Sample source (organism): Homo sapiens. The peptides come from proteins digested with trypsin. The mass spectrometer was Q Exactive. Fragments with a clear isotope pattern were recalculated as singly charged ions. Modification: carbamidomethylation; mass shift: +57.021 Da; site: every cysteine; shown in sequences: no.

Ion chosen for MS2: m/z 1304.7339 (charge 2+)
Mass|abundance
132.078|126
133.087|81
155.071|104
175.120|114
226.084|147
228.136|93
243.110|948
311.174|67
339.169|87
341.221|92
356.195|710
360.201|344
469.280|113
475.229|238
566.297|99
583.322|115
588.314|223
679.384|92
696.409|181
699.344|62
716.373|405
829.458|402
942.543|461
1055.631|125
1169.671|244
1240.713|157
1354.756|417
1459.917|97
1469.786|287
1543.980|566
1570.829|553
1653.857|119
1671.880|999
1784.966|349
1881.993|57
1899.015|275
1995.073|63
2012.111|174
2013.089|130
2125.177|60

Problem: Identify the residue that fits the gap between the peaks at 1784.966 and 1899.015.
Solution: Here the gap is 114.049, a match for asparagine (N) with its residue mass of 114.043.

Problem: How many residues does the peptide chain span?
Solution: A total of 23 residues.

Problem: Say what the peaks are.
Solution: y1 175.120, y3 360.201, y4 475.229, y5 588.314, y6 716.373, y7 829.458, y8 942.543, y9 1055.631, y10 1169.671, y11 1240.713, y12 1354.756, y13 1469.786, y14 1570.829, y15 1671.880, y16 1784.966, y17 1899.015, y19 2125.177, y6-NH3 699.344, y15-H2O 1653.857, y17-NH3 1881.993, y18-NH3 1995.073, int. LN 228.136, int. NQ 243.110, int. ILN 341.221, int. NQI 356.195, int. NQIL 469.280

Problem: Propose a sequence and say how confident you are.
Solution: LKNQILNLTTDNANILLQIDNAR
Probability: 90%

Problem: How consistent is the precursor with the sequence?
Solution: Calculated m/z: 1304.7245; error: +7.2 ppm.

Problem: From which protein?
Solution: Keratin, type I cytoskeletal 10 (KRT10, P13645), residues 206 to 228.

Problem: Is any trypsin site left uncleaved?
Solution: Yes; the enzyme missed 1, after K2.